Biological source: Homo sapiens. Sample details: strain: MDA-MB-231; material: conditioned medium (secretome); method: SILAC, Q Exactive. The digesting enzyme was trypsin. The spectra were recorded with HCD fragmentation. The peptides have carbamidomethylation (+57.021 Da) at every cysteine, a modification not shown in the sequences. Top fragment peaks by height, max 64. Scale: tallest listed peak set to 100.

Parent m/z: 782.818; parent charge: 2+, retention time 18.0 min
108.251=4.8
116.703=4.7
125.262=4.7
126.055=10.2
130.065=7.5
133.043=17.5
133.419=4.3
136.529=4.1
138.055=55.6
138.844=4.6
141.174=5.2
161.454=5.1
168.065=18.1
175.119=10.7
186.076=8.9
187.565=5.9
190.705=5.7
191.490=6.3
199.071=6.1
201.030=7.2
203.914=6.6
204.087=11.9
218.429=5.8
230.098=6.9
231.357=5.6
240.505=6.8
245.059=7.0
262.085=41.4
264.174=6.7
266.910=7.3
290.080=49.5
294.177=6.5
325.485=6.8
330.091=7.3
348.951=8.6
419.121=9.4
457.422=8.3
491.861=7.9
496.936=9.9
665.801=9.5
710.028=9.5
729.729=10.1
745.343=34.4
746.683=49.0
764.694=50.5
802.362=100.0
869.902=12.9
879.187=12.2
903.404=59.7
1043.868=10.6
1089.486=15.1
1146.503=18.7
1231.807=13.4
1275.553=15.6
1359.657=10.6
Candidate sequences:
* CEEGWTGPACNQR: 0.99
Mods: only the fixed ones
Elemental formula: C62H93N21O23S2
Calculated mass: 1563.6195 Da
Matched intensity: 44%
From protein: Teneurin-3 (TENM3, Q9P273)
Residues: 698-710
Observed mass: 1563.621 Da
Residues the ladder does not order: C1-E2, P8-Q12
Assigned peaks:
133.043  a1+
175.119  y1+
262.085  a2+
290.080  b2+
419.121  b3+
745.343  y6+
802.362  y7+
903.404  y8+
1089.486  y9+
1146.503  y10+
1275.553  y11+